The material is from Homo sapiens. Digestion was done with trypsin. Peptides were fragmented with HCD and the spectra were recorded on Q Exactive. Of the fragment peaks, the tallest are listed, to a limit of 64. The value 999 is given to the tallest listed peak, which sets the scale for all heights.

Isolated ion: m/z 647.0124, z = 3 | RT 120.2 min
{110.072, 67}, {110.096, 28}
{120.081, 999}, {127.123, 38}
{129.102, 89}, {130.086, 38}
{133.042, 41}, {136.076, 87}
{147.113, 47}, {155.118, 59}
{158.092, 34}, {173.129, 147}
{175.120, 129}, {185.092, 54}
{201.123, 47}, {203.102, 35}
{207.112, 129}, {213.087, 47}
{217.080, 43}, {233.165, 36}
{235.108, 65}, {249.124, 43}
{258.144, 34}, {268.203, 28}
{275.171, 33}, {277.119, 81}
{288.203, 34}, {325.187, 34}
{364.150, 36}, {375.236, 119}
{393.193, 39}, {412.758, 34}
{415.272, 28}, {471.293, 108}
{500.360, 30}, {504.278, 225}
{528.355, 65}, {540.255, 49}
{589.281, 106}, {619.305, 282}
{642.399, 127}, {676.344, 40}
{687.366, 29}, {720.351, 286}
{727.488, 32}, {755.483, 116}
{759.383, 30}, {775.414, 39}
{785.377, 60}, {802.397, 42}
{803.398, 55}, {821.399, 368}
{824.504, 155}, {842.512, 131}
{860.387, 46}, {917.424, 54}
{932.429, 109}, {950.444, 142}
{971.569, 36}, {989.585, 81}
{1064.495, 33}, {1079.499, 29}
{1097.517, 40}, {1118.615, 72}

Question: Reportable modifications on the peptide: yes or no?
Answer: Yes, modified as follows: an acetaldehyde adduct on the N-terminus.

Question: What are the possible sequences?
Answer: [+26.0157]-KLFIGGLSFETTDESLR
Confidence: 85%

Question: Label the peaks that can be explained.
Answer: [(175.12, "y1 +R"), (288.20, "y2 +L"), (375.24, "y3 +S"), (504.28, "y4 +E"), (619.31, "y5 +D"), (720.35, "y6 +T"), (821.40, "y7 +T"), (950.44, "y8 +E"), (1097.52, "y9 +F"), (155.12, "b1 +[+26.0157]-K"), (268.20, "b2 +L"), (415.27, "b3 +F"), (528.36, "b4 +I"), (642.40, "b6 +GG"), (755.48, "b7 +L"), (842.51, "b8 +S"), (989.59, "b9 +F"), (1118.62, "b10 +E"), (158.09, "y1-17"), (803.40, "y7-18"), (932.43, "y8-18"), (1079.50, "y9-18"), (540.26, "y9-18(2+)"), (824.50, "b8-18"), (412.76, "b8-18(2+)"), (971.57, "b9-18"), (127.12, "a1"), (500.36, "a4"), (727.49, "a7"), (173.13, "int LS-28"), (185.09, "int TT-18"), (201.12, "int LS"), (203.10, "int TT"), (207.11, "int SF-28"), (217.08, "int TD"), (235.11, "int SF"), (249.12, "int FE-28"), (258.14, "int GLS"), (277.12, "int FE"), (364.15, "int SFE"), (120.08, "imm F")]

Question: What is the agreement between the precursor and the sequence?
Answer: Calculation gives m/z 647.0106, hence an error of +2.8 ppm.

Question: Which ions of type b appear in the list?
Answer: b1, b2, b3, b4, b6, b7, b8, b9 and b10.

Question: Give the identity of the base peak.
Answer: The annotation at m/z 120.081 is imm F, which stands for the immonium ion of phenylalanine.